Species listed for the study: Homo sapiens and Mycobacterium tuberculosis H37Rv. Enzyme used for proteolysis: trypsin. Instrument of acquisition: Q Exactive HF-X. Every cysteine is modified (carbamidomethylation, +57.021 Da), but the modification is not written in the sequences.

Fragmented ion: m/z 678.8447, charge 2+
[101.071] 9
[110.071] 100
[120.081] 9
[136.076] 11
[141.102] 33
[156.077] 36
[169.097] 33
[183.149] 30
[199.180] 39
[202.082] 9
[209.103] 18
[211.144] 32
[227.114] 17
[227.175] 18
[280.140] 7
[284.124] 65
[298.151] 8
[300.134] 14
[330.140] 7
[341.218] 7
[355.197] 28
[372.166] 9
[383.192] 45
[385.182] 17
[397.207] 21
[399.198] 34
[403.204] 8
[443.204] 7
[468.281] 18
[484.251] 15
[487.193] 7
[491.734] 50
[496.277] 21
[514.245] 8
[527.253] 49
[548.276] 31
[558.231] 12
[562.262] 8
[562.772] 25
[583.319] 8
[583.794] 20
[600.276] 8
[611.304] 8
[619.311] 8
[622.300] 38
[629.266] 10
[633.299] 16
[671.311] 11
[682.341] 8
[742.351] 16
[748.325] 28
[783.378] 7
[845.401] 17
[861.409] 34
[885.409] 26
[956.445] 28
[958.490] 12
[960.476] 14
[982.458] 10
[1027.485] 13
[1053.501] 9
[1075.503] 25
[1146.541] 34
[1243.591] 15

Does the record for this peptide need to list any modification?
The answer is no.

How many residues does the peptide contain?
Residues: 13.

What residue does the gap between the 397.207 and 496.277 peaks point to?
Observed 99.070, residue mass 99.068, matched to valine (V).

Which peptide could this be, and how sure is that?
IPADVIDAYHAAT
Match confidence: 99%

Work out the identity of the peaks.
imm. H at 110.071, int. PAD at 284.124, int. PADV at 383.192, y12^2 at 622.300, y8 at 861.409, y11 at 1146.541, y4 at 399.198, b2 at 211.144, b10^2 at 548.276, a2 at 183.149, y7 at 748.325, y10 at 1075.503, b5 at 496.277, b4 at 397.207, b11^2 at 583.794, a5 at 468.281, y6 at 633.299, y12 at 1243.591, y9 at 960.476, b9 at 958.490, imm. Y at 136.076, int. AYH at 372.166, b12^2 at 619.311, int. PADVID at 611.304, y5 at 562.262, int. HAA at 280.140, int. DAYH at 487.193, int. AYHA at 443.204

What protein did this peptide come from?
Nucleoid-associated protein Lsr2 (lsr2, P9WIP7, Mycobacterium tuberculosis), residues 100 to 112.

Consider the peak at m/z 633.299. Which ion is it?
That's y6 at m/z 633.299, in other words the last 6 residues (AYHAAT), charge 1+.